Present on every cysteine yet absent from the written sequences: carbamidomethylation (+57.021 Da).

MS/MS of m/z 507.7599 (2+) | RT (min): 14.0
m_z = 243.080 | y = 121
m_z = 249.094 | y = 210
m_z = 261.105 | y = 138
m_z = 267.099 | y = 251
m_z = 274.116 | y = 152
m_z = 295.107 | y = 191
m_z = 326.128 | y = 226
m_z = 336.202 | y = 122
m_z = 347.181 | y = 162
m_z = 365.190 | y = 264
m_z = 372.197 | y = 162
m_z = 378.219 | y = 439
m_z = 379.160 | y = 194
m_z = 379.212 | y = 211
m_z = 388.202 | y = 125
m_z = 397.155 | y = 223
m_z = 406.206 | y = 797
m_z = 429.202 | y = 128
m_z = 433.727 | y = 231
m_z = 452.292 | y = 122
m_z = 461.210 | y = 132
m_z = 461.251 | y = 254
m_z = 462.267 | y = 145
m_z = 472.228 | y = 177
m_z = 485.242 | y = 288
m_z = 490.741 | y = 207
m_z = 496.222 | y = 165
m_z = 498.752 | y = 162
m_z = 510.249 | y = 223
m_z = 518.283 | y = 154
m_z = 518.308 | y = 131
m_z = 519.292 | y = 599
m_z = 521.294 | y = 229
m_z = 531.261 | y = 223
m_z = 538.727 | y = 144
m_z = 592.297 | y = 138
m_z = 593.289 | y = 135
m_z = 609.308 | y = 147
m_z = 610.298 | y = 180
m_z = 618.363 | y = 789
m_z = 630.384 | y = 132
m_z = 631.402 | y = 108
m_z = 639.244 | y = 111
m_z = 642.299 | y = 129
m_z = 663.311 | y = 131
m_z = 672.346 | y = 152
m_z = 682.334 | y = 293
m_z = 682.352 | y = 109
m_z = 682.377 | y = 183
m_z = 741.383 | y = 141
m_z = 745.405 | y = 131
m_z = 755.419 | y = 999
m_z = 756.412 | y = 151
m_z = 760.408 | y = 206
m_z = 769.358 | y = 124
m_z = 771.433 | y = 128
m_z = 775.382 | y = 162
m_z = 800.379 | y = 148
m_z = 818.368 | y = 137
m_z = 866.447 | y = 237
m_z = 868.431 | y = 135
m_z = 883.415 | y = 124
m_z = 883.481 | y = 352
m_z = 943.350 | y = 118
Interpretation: MQHVICVK (prob. 99%)
Calculated mass: 1013.5150 Da
Error: -9.6 ppm
Share of listed intensity explained: 44%
Backbone bonds with an ion: 7 of 7
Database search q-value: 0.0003
Species: Homo sapiens
Neutral mass: 1013.505 Da
Residues whose order the peaks leave open: none
Matched peaks:
b2-NH3: 243.080
QHV internal: 365.190
y6 2+: 378.219
b3-H2O: 379.160
y3-H2O: 388.202
y3: 406.206
y7-NH3 2+: 433.727
parent-H2O 2+: 498.752
HVIC internal: 510.249
y4: 519.292
b5-NH3: 592.297
b5: 609.308
y5: 618.363
y6: 755.419
b6: 769.358
y7-NH3: 866.447
b7: 868.431
y7: 883.481

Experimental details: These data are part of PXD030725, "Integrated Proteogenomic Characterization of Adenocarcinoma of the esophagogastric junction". Sample origin: Homo sapiens. Proteomic and phosphoproteomic profiling of esophagogastric junction adenocarcinoma tumors and paired normal adjacent tissues from patients. The design supports tumor versus normal adjacent tissue comparisons and comparison of proteomic subtypes among tumors. Experimental condition: material: esophagogastric junction tissue. The proteins had been digested by trypsin. Instrument of acquisition: autoflex.